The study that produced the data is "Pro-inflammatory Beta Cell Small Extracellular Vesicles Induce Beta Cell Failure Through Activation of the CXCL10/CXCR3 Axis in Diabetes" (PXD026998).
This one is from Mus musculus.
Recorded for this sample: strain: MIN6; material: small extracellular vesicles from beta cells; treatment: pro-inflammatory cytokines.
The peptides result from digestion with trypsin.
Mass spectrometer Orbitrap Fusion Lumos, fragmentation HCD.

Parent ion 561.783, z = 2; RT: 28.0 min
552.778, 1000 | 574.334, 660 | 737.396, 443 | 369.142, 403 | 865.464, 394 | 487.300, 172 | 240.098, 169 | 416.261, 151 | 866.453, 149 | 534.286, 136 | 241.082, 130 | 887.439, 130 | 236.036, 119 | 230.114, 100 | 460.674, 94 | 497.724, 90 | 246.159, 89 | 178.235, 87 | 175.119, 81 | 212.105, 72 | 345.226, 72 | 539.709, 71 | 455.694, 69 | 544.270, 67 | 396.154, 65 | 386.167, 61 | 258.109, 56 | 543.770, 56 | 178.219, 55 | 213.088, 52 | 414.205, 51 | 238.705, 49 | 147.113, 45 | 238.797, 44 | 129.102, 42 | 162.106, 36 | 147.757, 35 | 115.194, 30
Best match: QEQYSAAVAR - 0.99
PTMs: none
Elemental formula: C47H75N15O17
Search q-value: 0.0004
Protein's organism: Bos taurus
Measured neutral mass: 1121.551 Da
What each peak is:
  175.12 y1
  246.16 y2
  345.23 y3
  416.26 y4
  487.30 y5
  574.33 y6
  737.40 y7
  865.46 y8
  258.11 b2
  386.17 b3
  240.10 b2-18
  241.08 b2-17
  369.14 b3-17
  230.11 a2
  552.78 p-18^2